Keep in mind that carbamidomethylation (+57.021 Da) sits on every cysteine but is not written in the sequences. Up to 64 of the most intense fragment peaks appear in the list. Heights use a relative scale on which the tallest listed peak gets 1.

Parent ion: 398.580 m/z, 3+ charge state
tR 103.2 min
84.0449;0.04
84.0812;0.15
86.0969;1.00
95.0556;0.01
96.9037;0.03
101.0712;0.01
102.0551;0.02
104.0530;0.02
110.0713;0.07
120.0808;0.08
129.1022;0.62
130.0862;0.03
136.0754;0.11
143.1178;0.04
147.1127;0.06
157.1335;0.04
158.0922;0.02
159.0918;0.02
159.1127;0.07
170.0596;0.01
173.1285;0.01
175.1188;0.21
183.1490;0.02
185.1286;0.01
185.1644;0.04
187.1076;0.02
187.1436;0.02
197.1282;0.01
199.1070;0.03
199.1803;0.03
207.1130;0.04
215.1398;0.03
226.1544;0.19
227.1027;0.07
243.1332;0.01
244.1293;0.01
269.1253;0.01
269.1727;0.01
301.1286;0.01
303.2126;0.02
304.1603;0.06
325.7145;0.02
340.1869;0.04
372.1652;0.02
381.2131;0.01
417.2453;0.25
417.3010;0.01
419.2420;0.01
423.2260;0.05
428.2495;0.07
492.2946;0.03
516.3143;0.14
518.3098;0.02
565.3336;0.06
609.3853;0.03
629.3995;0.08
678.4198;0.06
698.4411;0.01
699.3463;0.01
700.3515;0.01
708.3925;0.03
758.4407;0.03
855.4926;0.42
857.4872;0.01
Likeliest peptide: LPKPEIVIER
Probability: 0.99
Molecular formula: C55H96N14O15
Theoretical neutral mass: 1192.7180 Da
Backbone bonds with an ion: 8 of 9
Residues the ladder does not order: L1-P2
Peak assignments: 86.0969 (immonium L/I), 855.4926 (y7), 417.2453 (y3), 175.1188 (y1), 226.1544 (PK internal), 84.0812 (immonium K-NH3), 516.3143 (y4), 629.3995 (y5), 227.1027 (PE internal), 428.2495 (y7²⁺), 678.4198 (b6), 304.1603 (y2), 565.3336 (b5), 340.1869 (PEI internal), 84.0449 (immonium E-H2O), 199.1070 (PE-CO internal), 492.2946 (y8²⁺), 758.4407 (y6), 215.1398 (EI-CO internal), 158.0922 (y1-NH3), 183.1490 (a2), 102.0551 (immonium E), 419.2420 (y7-H2O²⁺), 243.1332 (EI internal)

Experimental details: This sample is of Phormidium sp. OSCR origin. Sample details: material: cell pellet; treatment: 13C-bicarbonate (2% 13C); setting: stirred photobioreactor, 16:8 h light:dark. Digestion enzyme: trypsin. Fragment spectra were generated by HCD and measured on Q Exactive.